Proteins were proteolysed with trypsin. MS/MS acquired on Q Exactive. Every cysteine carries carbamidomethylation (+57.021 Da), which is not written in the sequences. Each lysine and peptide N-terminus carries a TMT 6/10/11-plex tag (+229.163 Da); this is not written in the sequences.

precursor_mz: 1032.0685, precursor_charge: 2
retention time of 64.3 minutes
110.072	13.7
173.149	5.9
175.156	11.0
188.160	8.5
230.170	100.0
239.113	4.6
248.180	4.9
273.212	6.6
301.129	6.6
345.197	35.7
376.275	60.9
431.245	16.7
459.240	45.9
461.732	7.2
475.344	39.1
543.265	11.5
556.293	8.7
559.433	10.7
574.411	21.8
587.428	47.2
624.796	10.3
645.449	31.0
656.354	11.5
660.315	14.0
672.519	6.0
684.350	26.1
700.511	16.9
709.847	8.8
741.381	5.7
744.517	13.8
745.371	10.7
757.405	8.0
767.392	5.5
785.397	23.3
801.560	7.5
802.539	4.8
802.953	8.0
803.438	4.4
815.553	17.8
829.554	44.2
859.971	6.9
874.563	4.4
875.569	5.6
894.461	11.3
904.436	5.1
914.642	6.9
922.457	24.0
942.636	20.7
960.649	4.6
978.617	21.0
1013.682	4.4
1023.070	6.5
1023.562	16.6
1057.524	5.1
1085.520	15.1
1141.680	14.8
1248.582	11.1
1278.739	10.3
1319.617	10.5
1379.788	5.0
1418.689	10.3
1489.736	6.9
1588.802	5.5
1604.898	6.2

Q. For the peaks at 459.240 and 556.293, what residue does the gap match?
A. Gap of 97.053 observed, consistent with residue mass 97.053 for proline (P).

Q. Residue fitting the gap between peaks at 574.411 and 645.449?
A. It works out to 71.038, which fits alanine (A) (residue mass 71.037).

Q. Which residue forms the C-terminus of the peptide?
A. K, that is, lysine.

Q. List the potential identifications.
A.
1) DNPQTHYYAVAVVK (confident)

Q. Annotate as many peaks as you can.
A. {"230.170": "intact tag", "376.275": "y1", "459.240": "b2", "475.344": "y2", "345.197": "b1", "645.449": "y4", "684.350": "b4", "922.457": "b6", "785.397": "b5", "574.411": "y3", "978.617": "y7", "815.553": "y6", "431.245": "a2", "1023.562": "parent-NH3^2", "1085.520": "b7", "1141.680": "y8", "660.315": "b9^2", "744.517": "y5", "110.072": "Imm-H", "543.265": "b7^2", "656.354": "a4", "894.461": "a6", "1248.582": "b8", "745.371": "b11^2", "1319.617": "b9", "1418.689": "b10", "624.796": "b8^2", "1278.739": "y9", "709.847": "b10^2", "556.293": "b3", "802.953": "y12^2", "757.405": "a5", "859.971": "y13^2", "1489.736": "b11", "301.129": "internal-HY", "1023.070": "parent-H2O^2", "1604.898": "y12", "767.392": "b5-H2O", "1588.802": "b12", "1057.524": "a7", "1379.788": "y10", "239.113": "internal-TH"}

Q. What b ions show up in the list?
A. b1, b2, b3, b4, b5, b6, b7, b8, b9, b10, b11 and b12.